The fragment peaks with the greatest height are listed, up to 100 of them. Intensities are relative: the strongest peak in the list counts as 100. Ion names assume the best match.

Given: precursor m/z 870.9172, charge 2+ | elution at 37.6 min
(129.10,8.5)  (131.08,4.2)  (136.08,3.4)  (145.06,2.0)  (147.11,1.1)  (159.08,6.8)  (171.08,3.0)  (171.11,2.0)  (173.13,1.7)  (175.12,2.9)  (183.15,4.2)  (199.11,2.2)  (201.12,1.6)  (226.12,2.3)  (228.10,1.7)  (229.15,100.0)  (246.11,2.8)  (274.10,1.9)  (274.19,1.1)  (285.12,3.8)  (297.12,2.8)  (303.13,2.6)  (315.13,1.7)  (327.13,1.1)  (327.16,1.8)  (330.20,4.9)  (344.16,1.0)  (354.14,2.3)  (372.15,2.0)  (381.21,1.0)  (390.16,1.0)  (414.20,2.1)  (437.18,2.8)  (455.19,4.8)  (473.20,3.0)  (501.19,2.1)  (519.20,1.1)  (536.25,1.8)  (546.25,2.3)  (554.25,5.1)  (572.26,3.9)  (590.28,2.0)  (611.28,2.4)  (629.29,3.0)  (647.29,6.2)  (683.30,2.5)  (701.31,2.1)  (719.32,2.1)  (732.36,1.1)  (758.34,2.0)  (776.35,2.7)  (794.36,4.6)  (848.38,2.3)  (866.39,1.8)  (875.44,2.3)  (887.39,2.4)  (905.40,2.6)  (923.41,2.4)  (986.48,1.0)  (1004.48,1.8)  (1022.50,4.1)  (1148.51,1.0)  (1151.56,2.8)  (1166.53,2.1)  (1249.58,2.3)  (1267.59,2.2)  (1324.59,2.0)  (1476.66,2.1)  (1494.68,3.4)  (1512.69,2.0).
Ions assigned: 229.15 y2 | 159.08 b2 | 330.20 y3 | 131.08 a2 | 1022.50 y9 | 572.26 b7-H2O | 285.12 b4-H2O | 1494.68 b15-H2O | 473.20 b6-H2O | 246.11 b3 | 1151.56 y10 | 303.13 b4 | 875.44 y8 | 848.38 b9-H2O | 1249.58 b12-H2O | 1267.59 b12 | 199.11 internal TP | 701.31 b8-H2O | 1166.53 b11 | 719.32 b8 | 1324.59 b13 | 171.11 internal TP-CO | 1512.69 b15 | 372.15 b5-H2O | 590.28 b7 | 145.06 internal SG | 274.10 internal D(+57.02)T | 866.39 b9 | 228.10 b3-H2O | 173.13 internal TV-CO | 201.12 internal TV | 390.16 b5 | 1148.51 b11-H2O
Likeliest peptide: SASGSTVEFKD(+57.02)TGSTPI
Reliability: about even
Not ruled out: SASGSTVEFK(+57.02)DTGSTPI [less likely]
Precursor neutral mass: 1739.820 Da

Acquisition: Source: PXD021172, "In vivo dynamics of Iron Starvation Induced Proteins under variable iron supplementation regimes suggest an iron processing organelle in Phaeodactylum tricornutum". The sample comes from Phaeodactylum tricornutum. Recorded for this sample: material: cells. Proteins were subjected to digestion with trypsin. Instrument for these spectra: Q Exactive Plus.